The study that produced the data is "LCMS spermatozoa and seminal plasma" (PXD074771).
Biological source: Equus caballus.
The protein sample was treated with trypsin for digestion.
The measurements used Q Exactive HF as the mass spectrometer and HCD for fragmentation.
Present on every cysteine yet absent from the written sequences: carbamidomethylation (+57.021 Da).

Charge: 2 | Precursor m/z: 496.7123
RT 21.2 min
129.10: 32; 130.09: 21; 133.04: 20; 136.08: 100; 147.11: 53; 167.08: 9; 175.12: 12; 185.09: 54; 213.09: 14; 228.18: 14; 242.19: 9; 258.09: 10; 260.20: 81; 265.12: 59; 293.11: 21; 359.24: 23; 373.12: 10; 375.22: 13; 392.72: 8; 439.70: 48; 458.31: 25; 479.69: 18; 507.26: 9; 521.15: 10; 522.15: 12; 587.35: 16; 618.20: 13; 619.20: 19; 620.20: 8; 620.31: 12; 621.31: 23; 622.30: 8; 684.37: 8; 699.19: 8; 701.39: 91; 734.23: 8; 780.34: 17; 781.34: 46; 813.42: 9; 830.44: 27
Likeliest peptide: DPCNMDLK (high, 99%)
Modified residues: only the fixed ones; Formula: C39H65N11O15S2; Intensity explained: 36%; Source protein: Serine peptidase inhibitor, Kunitz type 4 (SPINT4, A0A5F5PRM3); Organism: Equus caballus
Fragment matches:
129.10: 32 "y1-H2O"; 130.09: 21 "y1-NH3"; 133.04: 20 "imm. C(cam)"; 136.08: 100 "unassigned"; 147.11: 53 "y1"; 167.08: 9 "unassigned"; 175.12: 12 "unassigned"; 185.09: 54 "a2"; 213.09: 14 "b2"; 228.18: 14 "unassigned"; 242.19: 9 "y2-H2O"; 258.09: 10 "unassigned"; 260.20: 81 "y2"; 265.12: 59 "unassigned"; 293.11: 21 "unassigned"; 359.24: 23 "unassigned"; 373.12: 10 "b3"; 375.22: 13 "y3"; 392.72: 8 "unassigned"; 439.70: 48 "unassigned"; 458.31: 25 "unassigned"; 479.69: 18 "unassigned"; 507.26: 9 "unassigned"; 521.15: 10 "internal-CNMD"; 522.15: 12 "unassigned"; 587.35: 16 "unassigned"; 618.20: 13 "b5"; 619.20: 19 "unassigned"; 620.20: 8 "unassigned"; 620.31: 12 "y5"; 621.31: 23 "unassigned"; 622.30: 8 "unassigned"; 684.37: 8 "unassigned"; 699.19: 8 "unassigned"; 701.39: 91 "unassigned"; 734.23: 8 "unassigned"; 780.34: 17 "y6"; 781.34: 46 "unassigned"; 813.42: 9 "unassigned"; 830.44: 27 "unassigned"
Another precursor seems to contribute: YENEVALR (2+, m/z 497.25): y1 175.12, b2 293.11, y3 359.24, y4 458.31, y5 587.35, y6 701.39, y7 830.44